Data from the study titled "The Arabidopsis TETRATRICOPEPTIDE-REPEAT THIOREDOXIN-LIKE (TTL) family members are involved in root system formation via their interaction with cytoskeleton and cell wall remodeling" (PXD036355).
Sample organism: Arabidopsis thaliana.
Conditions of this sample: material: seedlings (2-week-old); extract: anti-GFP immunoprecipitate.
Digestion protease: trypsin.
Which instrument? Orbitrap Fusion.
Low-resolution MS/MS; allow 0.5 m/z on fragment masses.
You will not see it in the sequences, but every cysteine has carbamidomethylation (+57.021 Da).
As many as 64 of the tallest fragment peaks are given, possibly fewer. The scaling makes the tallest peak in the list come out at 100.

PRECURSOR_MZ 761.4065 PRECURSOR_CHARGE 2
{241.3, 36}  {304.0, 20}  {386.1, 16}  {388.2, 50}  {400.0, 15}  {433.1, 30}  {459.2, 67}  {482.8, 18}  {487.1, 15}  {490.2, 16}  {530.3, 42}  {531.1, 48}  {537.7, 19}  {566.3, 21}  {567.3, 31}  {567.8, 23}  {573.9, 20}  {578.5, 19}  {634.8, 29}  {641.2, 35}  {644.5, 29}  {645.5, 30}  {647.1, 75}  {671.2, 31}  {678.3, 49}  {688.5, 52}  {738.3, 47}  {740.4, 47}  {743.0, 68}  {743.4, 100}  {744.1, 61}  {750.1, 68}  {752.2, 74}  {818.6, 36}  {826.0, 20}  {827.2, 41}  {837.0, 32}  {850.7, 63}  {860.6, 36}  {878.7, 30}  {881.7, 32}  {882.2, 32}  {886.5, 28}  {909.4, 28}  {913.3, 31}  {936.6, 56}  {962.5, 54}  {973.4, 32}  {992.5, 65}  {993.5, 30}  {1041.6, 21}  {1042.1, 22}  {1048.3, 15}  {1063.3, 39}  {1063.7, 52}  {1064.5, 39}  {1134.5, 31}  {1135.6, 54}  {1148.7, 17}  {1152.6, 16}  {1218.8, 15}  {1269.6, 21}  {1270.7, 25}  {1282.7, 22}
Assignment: [Delta:H(2)C(2)]-TLFAANLSFNIER
Confidence in the match: 90%
Next best: none
Modifications: an acetaldehyde adduct on the N-terminus | Calculated mass: 1520.7987 Da | Matched intensity: 26% | Residues the ladder does not order: T1-L2, N6-S8, N10-R13
Annotated peaks:
531.1 y4
678.3 y5 +F
992.5 y8 +NLS
1063.7 y9 +A
1134.5 y10 +A
567.8 y10^2
641.2 y11^2 +F
388.2 b3 +[Delta:H(2)C(2)]-TLF
459.2 b4 +A
530.3 b5 +A
752.2 p-H2O^2
993.5 y8 13C
1064.5 y9 13C